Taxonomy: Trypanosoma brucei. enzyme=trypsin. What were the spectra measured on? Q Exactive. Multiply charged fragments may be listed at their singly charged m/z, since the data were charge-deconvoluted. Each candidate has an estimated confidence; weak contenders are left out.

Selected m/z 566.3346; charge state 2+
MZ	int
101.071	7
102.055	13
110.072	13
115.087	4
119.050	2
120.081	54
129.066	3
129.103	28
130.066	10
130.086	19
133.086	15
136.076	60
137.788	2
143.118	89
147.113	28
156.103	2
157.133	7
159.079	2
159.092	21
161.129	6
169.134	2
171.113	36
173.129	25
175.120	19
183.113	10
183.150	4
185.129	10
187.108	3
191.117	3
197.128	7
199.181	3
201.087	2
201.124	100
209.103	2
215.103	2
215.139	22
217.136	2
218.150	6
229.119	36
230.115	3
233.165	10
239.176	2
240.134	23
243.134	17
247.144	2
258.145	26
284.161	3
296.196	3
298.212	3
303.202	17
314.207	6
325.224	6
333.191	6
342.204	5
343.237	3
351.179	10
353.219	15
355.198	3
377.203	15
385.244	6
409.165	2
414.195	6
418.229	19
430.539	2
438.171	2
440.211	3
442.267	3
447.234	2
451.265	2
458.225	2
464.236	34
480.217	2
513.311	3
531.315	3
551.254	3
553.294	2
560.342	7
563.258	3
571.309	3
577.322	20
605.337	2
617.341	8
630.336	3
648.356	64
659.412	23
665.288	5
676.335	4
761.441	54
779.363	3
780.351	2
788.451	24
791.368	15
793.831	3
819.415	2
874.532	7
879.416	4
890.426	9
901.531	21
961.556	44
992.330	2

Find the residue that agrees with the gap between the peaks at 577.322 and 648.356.
The spacing comes out at 71.034. That corresponds to alanine (A), residue mass 71.037.

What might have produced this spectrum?
GISLLAISTEK (confidence 0.99)

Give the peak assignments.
[(102.055, "immonium E"), (129.103, "y1-18"), (130.086, "y1-17"), (143.118, "a2"), (147.113, "y1"), (171.113, "b2"), (240.134, "b3-18"), (258.145, "b3"), (296.196, "int. ISL-18"), (298.212, "int. LLA"), (314.207, "int. ISL"), (353.219, "b4-18"), (377.203, "y3"), (385.244, "int. SLLA"), (464.236, "y4"), (577.322, "y5"), (648.356, "y6"), (761.441, "y7"), (874.532, "y8"), (961.556, "y9")]

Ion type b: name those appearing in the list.
b2 and b3.